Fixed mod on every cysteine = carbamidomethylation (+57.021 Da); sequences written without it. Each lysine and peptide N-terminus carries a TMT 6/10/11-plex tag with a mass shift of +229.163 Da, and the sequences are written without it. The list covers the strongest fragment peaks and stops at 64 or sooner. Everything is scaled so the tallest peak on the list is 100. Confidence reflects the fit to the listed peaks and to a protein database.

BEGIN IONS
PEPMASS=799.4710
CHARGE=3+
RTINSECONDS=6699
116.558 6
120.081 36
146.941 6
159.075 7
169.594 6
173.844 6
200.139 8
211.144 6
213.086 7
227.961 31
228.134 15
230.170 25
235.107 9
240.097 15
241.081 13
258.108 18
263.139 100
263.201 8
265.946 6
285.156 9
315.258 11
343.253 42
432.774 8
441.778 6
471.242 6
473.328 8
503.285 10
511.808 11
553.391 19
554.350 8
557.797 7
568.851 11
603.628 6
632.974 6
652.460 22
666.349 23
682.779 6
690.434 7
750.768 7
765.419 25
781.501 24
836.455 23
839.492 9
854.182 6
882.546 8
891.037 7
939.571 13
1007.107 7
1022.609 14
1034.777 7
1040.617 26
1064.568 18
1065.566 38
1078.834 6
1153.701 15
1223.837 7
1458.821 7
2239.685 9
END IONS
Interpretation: IPLVETGTLGTLGNVQVIVPF - 90%
PTMs: only the fixed ones
Calculated monoisotopic mass: 2395.3929 Da
Mass error: -0.7 ppm
Bonds covered: 9 of 20
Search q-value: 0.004
Observed mass: 2395.391 Da
Fragment matches: immonium F = 120.081; cleaved tag = 230.170; y2 = 263.139; internal LGN = 285.156; a1 = 315.258; b1 = 343.253; b3 = 553.391; b4 = 652.460; b5 = 781.501; b6 = 882.546; b7 = 939.571; b8-H2O = 1022.609; b8 = 1040.617; b9 = 1153.701

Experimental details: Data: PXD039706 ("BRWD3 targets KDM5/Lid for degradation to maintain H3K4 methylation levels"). This one is from Drosophila melanogaster. Sample details: material: embryos; time: 18-24 h after egg laying; extract: anti-HA immunoprecipitation; mixed conditions: BRWD3-HA IP and Oregon-R control IP, 3 replicates each. Proteins were cut into peptides with trypsin. For these measurements the instrument was Orbitrap Fusion and fragmentation was done by HCD.